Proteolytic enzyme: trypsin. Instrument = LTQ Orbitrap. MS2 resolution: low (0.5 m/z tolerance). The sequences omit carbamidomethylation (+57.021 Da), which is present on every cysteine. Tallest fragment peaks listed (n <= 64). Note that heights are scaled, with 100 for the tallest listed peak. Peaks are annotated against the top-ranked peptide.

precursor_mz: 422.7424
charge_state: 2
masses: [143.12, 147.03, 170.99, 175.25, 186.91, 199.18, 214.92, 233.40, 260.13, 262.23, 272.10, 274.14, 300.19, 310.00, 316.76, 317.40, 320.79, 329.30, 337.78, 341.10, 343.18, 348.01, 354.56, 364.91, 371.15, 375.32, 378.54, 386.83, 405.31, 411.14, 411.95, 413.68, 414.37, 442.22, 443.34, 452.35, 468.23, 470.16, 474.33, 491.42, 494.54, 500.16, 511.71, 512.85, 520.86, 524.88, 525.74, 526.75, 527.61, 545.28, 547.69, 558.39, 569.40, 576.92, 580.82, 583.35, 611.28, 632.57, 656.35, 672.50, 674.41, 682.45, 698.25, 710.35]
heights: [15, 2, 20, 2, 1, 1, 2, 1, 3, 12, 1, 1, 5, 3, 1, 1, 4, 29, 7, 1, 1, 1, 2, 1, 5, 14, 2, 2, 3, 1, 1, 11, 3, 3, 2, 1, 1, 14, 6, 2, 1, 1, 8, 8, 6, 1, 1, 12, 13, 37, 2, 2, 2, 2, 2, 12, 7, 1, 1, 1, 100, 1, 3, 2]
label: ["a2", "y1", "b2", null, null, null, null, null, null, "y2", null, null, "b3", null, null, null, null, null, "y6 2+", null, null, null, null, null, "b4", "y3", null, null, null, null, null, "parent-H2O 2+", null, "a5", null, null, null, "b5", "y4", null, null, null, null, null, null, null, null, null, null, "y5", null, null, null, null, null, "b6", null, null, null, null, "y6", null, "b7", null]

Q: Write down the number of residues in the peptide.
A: Residue count: 8.

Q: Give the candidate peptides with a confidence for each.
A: GLEAVLDK
Certainty: 99%
Other possibilities: n/a

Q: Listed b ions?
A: b2, b3, b4, b5, b6 and b7.

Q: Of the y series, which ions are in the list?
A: y1, y2, y3, y4, y5 and y6.

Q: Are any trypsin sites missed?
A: Missed cleavages: none.

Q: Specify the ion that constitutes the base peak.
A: m/z 674.41 = y6; the last 6 residues (EAVLDK), charge 1+.